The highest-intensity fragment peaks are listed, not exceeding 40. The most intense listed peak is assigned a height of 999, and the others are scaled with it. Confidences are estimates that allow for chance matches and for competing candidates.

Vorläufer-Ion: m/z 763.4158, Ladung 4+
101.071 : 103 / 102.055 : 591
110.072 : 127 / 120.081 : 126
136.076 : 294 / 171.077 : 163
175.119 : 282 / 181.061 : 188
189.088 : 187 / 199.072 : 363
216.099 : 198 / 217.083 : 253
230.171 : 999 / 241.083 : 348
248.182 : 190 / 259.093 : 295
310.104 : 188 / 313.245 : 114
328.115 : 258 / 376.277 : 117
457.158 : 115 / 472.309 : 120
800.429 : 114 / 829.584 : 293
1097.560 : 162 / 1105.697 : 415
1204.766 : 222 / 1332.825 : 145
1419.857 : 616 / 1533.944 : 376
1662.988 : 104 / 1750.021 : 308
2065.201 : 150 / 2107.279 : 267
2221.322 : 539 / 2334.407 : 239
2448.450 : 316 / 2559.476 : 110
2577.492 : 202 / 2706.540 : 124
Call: ESEEENLNK[+229.1629]SEISQVFEIALK[+229.1629]R
Confidence in the match: fairly high
Monoisotopic mass: 3049.6337 Da
Mass error: +0.1 ppm
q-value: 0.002
Taxon: Homo sapiens
Residues whose order the peaks leave open: E1-S2, E3-I12, F16-E17, I18-K21
Interpreted peaks: 101.071 = Q immonium, 102.055 = a1, 120.081 = F immonium, 175.119 = y1, 189.088 = a2, 199.072 = b2-H2O, 217.083 = b2, 230.171 = whole tag, 328.115 = b3-H2O, 457.158 = b4-H2O, 829.584 = y5, 1105.697 = y7, 1204.766 = y8, 1332.825 = y9, 1419.857 = y10, 2559.476 = y18-NH3

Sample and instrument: The sample analysed here came from Homo sapiens. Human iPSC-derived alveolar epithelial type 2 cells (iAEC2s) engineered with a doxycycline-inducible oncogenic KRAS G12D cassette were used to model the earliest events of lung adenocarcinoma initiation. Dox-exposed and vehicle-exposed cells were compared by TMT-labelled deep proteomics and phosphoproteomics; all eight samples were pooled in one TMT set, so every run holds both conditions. The sample: strain: iPSC line with NKX2-1 GFP and SFTPC tdTomato reporters; material: iPSC-derived alveolar epithelial type 2 cells; genotype: doxycycline-inducible KRAS G12D in AAVS1; extract: whole proteome; tmt mix: doxycycline vs vehicle. Digested with trypsin. What were the spectra measured on? Q Exactive HF-X. Multiply charged fragments may be listed at their singly charged m/z, since the data were charge-deconvoluted.